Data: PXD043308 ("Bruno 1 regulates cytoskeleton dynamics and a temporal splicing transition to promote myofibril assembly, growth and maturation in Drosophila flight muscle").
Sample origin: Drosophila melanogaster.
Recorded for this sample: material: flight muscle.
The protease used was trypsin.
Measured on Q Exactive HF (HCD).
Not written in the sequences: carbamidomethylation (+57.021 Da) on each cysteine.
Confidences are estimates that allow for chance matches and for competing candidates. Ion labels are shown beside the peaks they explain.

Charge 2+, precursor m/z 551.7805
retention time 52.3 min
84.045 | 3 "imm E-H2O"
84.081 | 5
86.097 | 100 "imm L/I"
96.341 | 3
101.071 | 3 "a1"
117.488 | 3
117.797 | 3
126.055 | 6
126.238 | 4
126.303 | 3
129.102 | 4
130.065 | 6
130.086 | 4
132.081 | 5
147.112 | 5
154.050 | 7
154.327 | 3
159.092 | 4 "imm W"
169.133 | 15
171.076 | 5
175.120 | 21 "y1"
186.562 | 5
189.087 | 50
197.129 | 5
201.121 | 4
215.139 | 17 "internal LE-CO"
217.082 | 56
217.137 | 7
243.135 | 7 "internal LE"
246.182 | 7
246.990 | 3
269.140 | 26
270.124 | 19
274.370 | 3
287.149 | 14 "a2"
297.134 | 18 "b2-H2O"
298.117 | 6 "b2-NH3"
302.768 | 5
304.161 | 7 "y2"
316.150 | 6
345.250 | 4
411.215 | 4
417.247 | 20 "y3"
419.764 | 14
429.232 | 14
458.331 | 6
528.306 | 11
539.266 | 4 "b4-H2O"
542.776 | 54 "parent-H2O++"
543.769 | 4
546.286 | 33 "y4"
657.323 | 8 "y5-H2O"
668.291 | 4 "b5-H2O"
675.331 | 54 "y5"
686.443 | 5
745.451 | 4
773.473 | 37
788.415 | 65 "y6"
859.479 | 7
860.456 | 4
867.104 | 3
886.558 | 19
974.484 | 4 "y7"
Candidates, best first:
1. QWLEEIER (prob. 99%)
PTMs: none
Theoretical neutral mass: 1101.5455 Da
Share of listed intensity explained: 52%
Cleavages seen: 7 of 7
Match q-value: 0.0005
Taxon: Drosophila melanogaster
Residues the ladder does not order: none
Likely co-fragmented peptide: SEISEVLVVK [z=2] - y1 147.112, b2 217.082, y2 246.182, y3 345.250, y4 458.331, y6 686.443, y7 773.473, y8 886.558